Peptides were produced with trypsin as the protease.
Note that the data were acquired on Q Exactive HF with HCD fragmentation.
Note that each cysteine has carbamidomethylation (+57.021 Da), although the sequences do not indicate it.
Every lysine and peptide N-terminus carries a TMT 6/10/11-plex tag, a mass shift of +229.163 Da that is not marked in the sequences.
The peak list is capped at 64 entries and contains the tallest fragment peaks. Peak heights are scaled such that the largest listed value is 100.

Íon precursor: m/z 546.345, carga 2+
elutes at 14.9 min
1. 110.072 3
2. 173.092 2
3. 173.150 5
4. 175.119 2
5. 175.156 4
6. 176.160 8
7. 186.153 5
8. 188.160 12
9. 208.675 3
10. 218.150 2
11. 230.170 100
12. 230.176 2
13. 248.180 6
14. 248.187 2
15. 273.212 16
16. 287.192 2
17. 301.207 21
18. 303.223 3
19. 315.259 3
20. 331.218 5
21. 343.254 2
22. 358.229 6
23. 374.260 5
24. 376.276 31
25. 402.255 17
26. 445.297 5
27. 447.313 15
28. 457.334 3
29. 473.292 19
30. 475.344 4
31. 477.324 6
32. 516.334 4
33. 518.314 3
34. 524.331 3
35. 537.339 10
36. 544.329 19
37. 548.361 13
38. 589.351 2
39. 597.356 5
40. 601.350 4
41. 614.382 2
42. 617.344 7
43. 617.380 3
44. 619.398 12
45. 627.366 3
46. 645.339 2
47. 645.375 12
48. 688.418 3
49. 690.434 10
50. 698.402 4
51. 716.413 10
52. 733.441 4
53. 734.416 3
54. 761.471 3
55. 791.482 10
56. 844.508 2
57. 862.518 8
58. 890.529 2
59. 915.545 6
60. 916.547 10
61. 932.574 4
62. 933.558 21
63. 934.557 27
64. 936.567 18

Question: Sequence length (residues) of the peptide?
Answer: A total of 7 residues.

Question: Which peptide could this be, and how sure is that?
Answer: ATAATAK (0.99)

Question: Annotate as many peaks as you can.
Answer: 173.092 internal-TA, 230.170 cleaved tag, 273.212 a1, 301.207 b1, 374.260 a2, 376.276 y1, 402.255 b2, 445.297 a3, 447.313 y2, 473.292 b3, 516.334 a4, 537.339 p-H2O 2+, 544.329 b4, 548.361 y3, 617.380 a5, 619.398 y4, 627.366 b5-H2O, 645.375 b5, 688.418 a6, 690.434 y5, 698.402 b6-H2O, 716.413 b6, 791.482 y6

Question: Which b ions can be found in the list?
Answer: b1, b2, b3, b4, b5 and b6.

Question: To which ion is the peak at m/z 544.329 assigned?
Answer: The peak at m/z 544.329 belongs to b4, i.e. the first 4 residues (ATAA), charge 1+.

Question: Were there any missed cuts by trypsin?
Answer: There are none.

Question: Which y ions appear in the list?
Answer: y1, y2, y3, y4, y5 and y6.